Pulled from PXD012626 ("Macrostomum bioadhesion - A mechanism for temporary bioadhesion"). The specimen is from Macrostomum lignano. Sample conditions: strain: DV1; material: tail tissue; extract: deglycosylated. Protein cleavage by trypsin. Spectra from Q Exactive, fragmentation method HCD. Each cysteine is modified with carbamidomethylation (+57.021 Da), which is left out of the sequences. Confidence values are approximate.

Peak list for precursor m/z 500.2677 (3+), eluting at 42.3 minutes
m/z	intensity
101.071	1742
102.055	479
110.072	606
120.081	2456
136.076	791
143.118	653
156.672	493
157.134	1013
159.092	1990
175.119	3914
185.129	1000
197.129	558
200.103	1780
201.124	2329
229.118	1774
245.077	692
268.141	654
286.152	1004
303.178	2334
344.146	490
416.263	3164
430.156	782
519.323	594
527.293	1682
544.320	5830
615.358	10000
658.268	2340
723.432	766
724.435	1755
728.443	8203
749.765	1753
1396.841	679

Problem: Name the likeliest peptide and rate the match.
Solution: VEDEQGIIAQLQR (0.99)

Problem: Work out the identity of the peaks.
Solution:
mz,ion
101.071,Imm-Q
102.055,Imm-E
157.134,internal-IA-CO
175.119,y1
185.129,internal-IA
200.103,internal-AQ
201.124,a2
229.118,b2
245.077,internal-ED
286.152,y2-NH3
303.178,y2
344.146,b3
416.263,y3
430.156,internal-DEQG
527.293,y4-NH3
544.320,y4
615.358,y5
658.268,b6
728.443,y6

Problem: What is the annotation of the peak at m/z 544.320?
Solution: m/z 544.320 is due to y4, that is, the last 4 residues (QLQR), charge 1+.

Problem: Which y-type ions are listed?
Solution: y1, y2, y3, y4, y5 and y6.

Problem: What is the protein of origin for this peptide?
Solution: Paramyosin (A0A1I8H0I2), residues 1140 to 1152; it is shared, with other genes numbering 13.

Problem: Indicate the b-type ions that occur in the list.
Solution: b2, b3 and b6.